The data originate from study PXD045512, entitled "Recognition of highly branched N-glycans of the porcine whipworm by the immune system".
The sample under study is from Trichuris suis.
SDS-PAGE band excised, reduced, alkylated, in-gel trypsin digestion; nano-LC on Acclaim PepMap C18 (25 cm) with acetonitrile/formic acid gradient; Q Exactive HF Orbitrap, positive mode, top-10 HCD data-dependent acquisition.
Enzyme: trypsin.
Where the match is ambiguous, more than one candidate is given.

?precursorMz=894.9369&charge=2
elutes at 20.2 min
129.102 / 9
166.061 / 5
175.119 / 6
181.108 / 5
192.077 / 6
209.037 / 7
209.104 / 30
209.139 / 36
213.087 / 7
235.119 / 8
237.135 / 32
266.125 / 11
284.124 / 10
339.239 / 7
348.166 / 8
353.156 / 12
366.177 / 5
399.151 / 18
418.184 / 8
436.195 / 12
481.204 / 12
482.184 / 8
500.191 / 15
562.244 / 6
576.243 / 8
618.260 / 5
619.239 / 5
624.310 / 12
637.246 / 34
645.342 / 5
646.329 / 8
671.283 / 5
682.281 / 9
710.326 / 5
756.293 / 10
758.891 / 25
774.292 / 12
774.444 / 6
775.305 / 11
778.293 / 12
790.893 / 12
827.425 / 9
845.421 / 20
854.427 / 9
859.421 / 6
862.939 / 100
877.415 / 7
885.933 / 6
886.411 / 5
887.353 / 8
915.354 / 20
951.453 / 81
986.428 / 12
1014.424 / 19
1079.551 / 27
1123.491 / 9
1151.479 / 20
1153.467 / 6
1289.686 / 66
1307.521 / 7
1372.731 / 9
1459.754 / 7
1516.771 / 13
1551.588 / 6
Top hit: AHGSM(+15.99)PIKPTEAYQSR
Estimated confidence: very high, 99%
PTMs: oxidation on M5
Elemental formula: C76H121N23O25S
Mass error: -1.8 ppm
Stretches of unproven order: P6-I7, P9-E11, A12-S15
Annotated peaks:
- 175.119: y1
- 181.108: a2
- 209.104: b2
- 266.125: b3
- 339.239: int. PIK
- 353.156: b4
- 436.195: b5-CH4SO
- 482.184: b5-H2O
- 500.191: b5
- 624.310: y5
- 645.342: y11++
- 646.329: b7-CH4SO
- 710.326: b7
- 758.891: y14-CH4SO++
- 790.893: y14++
- 827.425: y15-CH4SO++
- 859.421: y15++
- 862.939: prec-CH4SO++
- 885.933: prec-H2O++
- 951.453: y8
- 1079.551: y9
- 1289.686: y11
- 1372.731: y12-CH4SO
- 1459.754: y13-CH4SO
- 1516.771: y14-CH4SO